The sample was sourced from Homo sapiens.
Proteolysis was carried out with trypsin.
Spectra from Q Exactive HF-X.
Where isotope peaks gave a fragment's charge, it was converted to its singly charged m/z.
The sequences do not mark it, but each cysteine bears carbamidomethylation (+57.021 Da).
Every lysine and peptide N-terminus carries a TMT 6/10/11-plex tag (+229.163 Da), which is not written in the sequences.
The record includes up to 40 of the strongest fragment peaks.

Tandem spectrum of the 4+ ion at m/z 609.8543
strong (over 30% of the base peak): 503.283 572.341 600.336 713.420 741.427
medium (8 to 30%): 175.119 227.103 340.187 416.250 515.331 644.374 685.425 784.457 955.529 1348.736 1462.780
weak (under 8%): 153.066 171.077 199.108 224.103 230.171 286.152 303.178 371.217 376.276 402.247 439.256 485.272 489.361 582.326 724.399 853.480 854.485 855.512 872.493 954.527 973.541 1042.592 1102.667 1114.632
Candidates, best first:
1. SKLWEMDNMLIQIK | 0.90
PTMs: only the fixed ones
Molecular formula: C102[13C]12H189N22[15N]3O28S2
Mass error: -0.3 ppm
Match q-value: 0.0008
Observed mass: 2435.388 Da
Order not fixed by the main ion series: S1-E5, M6-D7, M9-Q12
Peak identities:
* 1462.780 = b8+
* 1348.736 = b7+
* 230.171 = cleaved tag
* 376.276 = y1+
* 489.361 = y2+
* 1102.667 = b5+